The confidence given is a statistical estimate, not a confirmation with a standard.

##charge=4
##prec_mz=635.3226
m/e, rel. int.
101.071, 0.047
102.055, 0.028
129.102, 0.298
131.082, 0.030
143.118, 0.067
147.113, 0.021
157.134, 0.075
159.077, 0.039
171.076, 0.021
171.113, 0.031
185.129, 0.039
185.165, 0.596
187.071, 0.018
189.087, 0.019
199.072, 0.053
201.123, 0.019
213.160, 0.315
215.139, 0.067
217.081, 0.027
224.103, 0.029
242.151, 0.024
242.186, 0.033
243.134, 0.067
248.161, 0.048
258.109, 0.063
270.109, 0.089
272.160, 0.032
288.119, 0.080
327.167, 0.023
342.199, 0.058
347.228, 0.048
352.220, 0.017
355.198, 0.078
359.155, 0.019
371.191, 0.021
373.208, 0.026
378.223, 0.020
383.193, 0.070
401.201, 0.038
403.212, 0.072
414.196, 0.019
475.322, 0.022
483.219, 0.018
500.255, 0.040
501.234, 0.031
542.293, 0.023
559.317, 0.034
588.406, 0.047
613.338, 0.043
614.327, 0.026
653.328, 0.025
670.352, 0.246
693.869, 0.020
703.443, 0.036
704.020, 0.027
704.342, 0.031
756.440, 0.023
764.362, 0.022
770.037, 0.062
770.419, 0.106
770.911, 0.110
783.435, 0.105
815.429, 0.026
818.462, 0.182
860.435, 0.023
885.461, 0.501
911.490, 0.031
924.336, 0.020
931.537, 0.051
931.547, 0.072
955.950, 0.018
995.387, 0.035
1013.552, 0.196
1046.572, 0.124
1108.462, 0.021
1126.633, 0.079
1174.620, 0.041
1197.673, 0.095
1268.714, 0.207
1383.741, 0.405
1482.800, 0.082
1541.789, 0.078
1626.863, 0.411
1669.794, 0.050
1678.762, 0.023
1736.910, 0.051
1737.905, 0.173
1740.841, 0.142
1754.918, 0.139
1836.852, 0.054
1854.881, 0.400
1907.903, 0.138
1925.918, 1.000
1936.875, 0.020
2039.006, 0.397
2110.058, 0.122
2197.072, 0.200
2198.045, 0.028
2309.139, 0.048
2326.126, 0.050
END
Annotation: 147.11 is y1, 248.16 is y2, 347.23 is y3, 475.32 is y4, 588.41 is y5, 703.44 is y6, 352.22 is y6++, 818.46 is y7, 931.55 is y8, 1046.57 is y9, 559.32 is y10++, 373.21 is y10+++, 1174.62 is y11, 1669.79 is y15, 1740.84 is y16, 1854.88 is y17, 1925.92 is y18, 2039.01 is y19, 2110.06 is y20, 704.02 is y20+++, 2197.07 is y21, 2326.13 is y22, 213.16 is b2, 342.20 is b3, 129.10 is y1-H2O, 1836.85 is y17-H2O, 1907.90 is y18-H2O, 185.17 is a2, 131.08 is internal SA-CO, 157.13 is internal AI-CO, 159.08 is internal SA, 185.13 is internal AI, 187.07 is internal AD, 189.09 is internal ES-CO, 199.07 is internal ES-H2O, 201.12 is internal VT, 215.14 is internal LE-CO, 217.08 is internal ES, 242.19 is internal LK, 243.13 is internal LE, 270.11 is internal ESA-H2O, 272.16 is internal SAI, 288.12 is internal ESA, 401.20 is internal LESA, 102.06 is imm. E
Ranked matches:
1. VLESAIANAEHNDGADIDDLKVTK [0.99]
Mods: none
Molecular formula: C107H176N30O41
Explained intensity: 55%
Bond coverage: 19 of 23
Source protein: Large ribosomal subunit protein uL22 (rplV, P61177)
Organism: Escherichia coli
Observed mass: 2537.261 Da
Residues the ladder does not order: V1-L2, E10-D13

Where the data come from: The sample material stems from Escherichia coli. Recorded for this sample: strain: chi1488 (minicell-producing); material: minicells (cell poles); extract: anti-GFP pull-down of MS2-GFP-bound RNA, on-bead tryptic digest. Digestion protease: trypsin. Spectra from Q Exactive Plus. Fragment m/z values are singly charged equivalents where a charge could be assigned, and as recorded otherwise.